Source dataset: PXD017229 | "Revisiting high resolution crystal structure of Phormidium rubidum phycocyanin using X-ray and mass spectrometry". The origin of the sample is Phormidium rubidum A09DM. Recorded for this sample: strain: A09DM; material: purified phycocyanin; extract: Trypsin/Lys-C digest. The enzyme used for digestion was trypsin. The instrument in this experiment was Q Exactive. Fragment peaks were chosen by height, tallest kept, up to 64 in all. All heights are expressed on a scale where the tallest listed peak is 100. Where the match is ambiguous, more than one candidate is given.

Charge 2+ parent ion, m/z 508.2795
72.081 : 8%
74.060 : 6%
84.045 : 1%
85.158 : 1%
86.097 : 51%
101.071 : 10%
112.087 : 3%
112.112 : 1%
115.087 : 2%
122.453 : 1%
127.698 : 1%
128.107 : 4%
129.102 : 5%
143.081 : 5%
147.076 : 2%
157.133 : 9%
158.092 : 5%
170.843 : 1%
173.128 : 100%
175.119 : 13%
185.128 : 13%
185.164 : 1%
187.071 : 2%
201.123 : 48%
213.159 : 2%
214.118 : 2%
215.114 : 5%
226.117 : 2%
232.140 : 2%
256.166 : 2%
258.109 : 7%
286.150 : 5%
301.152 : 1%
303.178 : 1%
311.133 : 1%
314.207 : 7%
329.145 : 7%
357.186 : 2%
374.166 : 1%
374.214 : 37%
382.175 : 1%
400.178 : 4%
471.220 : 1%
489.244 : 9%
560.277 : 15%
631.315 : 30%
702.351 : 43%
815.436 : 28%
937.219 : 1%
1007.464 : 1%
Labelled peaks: [(72.08, "imm V"), (74.06, "a_1"), (86.10, "imm L/I"), (112.09, "imm R-NH3"), (115.09, "internal AA-CO"), (143.08, "internal AA"), (157.13, "internal IA-CO"), (158.09, "y_1-NH3"), (173.13, "a_2"), (175.12, "y_1"), (185.13, "internal IA"), (185.16, "internal VI-CO"), (187.07, "internal AD"), (201.12, "b_2"), (213.16, "internal VI"), (214.12, "internal AAA"), (215.11, "y_2-NH3"), (232.14, "y_2"), (256.17, "internal IAA"), (258.11, "internal AAD"), (286.15, "y_3-NH3"), (303.18, "y_3"), (314.21, "b_3"), (329.15, "internal AAAD"), (357.19, "y_4-NH3"), (374.21, "y_4"), (489.24, "y_5"), (560.28, "y_6"), (631.32, "y_7"), (702.35, "y_8"), (815.44, "y_9")]
Peptide candidates:
  TVIAAADAAGR, near certain
Mods: none | Monoisotopic mass: 1014.5458 Da | Explained intensity: 92% | Backbone bonds with an ion: 9 of 10 | Protein match: Phycoerythrin Alpha subunit (cpeA, A0A0E3W010) | Position in protein: 7-17 | Precursor neutral mass: 1014.544 Da | Residues whose order the peaks leave open: T1-V2